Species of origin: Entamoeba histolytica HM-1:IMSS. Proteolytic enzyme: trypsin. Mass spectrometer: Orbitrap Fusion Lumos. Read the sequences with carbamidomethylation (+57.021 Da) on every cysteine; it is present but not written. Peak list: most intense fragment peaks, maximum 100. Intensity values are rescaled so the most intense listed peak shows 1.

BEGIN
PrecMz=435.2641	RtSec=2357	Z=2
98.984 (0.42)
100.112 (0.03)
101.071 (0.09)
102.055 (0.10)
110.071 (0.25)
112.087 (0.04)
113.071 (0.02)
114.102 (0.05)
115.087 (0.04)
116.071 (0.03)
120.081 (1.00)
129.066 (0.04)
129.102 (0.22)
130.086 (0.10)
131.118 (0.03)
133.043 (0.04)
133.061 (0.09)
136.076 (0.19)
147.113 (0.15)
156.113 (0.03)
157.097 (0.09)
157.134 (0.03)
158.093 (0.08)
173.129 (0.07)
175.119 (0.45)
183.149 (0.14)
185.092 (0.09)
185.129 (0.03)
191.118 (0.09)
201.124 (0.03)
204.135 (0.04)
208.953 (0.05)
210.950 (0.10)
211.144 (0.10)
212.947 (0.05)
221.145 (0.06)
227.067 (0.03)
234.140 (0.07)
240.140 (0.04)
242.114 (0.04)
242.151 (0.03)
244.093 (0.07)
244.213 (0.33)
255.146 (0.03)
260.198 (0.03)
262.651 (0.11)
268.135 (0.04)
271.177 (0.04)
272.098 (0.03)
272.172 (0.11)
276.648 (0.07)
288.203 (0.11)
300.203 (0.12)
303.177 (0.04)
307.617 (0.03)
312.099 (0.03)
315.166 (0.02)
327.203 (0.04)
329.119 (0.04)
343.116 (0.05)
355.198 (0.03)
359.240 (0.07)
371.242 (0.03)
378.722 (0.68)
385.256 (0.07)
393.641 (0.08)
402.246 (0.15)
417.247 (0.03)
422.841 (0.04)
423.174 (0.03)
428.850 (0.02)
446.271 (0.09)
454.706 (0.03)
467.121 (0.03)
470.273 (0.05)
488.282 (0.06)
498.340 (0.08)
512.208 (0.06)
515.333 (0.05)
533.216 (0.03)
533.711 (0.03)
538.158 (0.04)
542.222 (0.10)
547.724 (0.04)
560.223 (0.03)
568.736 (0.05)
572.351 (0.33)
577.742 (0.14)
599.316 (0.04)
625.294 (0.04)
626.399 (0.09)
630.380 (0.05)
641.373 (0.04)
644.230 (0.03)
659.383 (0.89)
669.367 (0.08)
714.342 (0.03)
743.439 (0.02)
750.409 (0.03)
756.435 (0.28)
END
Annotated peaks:
| m/z | ion |
|---|---|
| 175.119 | y1+ |
| 303.177 | y2+ |
| 402.246 | y3+ |
| 515.333 | y4+ |
| 572.351 | y5+ |
| 659.383 | y6+ |
| 756.435 | y7+ |
| 378.722 | y7++ |
| 211.144 | b2+ |
| 355.198 | b4+ |
| 158.093 | y1-NH3+ |
| 641.373 | y6-H2O+ |
| 183.149 | a2+ |
| 327.203 | a4+ |
| 242.114 | PSG internal |
| 101.071 | imm(Q) |
| 112.087 | imm(R-NH3) |
Putative IDs:
1) LPSGIVQR [confident]
Elemental formula: C38H68N12O11; Calculated mass: 868.5131 Da; Precursor error: +0.7 ppm; Protein's organism: Entamoeba histolytica; Residues whose order the peaks leave open: none